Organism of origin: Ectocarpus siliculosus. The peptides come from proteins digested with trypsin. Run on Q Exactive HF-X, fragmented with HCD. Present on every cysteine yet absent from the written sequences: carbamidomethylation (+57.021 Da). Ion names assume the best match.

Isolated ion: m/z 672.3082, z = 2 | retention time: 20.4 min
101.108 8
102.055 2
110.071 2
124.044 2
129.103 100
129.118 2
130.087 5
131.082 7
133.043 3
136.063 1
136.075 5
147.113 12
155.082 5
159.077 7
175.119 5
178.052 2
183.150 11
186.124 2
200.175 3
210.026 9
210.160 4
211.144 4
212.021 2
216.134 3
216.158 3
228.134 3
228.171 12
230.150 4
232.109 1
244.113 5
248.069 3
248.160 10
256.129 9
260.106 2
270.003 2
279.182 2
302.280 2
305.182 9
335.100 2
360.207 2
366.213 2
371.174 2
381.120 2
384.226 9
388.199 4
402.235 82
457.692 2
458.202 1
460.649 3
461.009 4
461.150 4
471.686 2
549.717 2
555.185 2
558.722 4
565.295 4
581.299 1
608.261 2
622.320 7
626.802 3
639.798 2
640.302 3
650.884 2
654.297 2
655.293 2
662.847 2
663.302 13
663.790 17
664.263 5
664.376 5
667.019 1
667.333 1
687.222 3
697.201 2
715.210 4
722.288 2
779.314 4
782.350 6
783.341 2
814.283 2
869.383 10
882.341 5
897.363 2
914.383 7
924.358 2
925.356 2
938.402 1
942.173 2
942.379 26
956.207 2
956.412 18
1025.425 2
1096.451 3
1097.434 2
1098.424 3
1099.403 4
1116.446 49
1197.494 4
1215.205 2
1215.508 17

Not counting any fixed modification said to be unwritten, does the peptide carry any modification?
Negative.

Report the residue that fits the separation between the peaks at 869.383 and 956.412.
It works out to 87.029, which fits serine (S) (residue mass 87.032).

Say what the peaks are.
[(147.113, "y1 +K"), (248.160, "y2 +T"), (305.182, "y3 +G"), (402.235, "y4 +P"), (565.295, "y5 +Y"), (622.320, "y6 +G"), (782.350, "y7 +C"), (869.383, "y8 +S"), (956.412, "y9 +S"), (1116.446, "y10 +C"), (558.722, "y10^2"), (1215.508, "y11 +V"), (608.261, "y11^2"), (228.171, "b2 +KV"), (388.199, "b3 +C"), (722.288, "b6 +SSC"), (779.314, "b7 +G"), (942.379, "b8 +Y"), (471.686, "b8^2"), (1096.451, "b10 +PG"), (1197.494, "b11 +T"), (129.103, "y1-H2O"), (130.087, "y1-NH3"), (230.150, "y2-H2O"), (384.226, "y4-H2O"), (938.402, "y9-H2O"), (1098.424, "y10-H2O"), (1099.403, "y10-NH3"), (549.717, "y10-H2O^2"), (210.160, "b2-H2O"), (211.144, "b2-NH3"), (371.174, "b3-NH3"), (458.202, "b4-NH3"), (924.358, "b8-H2O"), (925.356, "b8-NH3"), (101.108, "a1"), (200.175, "a2"), (360.207, "a3"), (914.383, "a8"), (663.302, "prec-H2O^2"), (663.790, "prec-NH3^2"), (131.082, "int(GT-CO)"), (155.082, "int(PG)"), (159.077, "int(GT)"), (232.109, "int(VC-CO)"), (248.069, "int(CS)"), (256.129, "int(PGT)"), (260.106, "int(VC)"), (335.100, "int(CSS)"), (381.120, "int(CGY)"), (133.043, "imm C(cam)"), (136.075, "imm Y")]

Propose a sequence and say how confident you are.
KVCSSCGYPGTK
Confidence in the match: firm
Other possibilities: nothing close

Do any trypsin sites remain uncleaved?
1, namely after K1.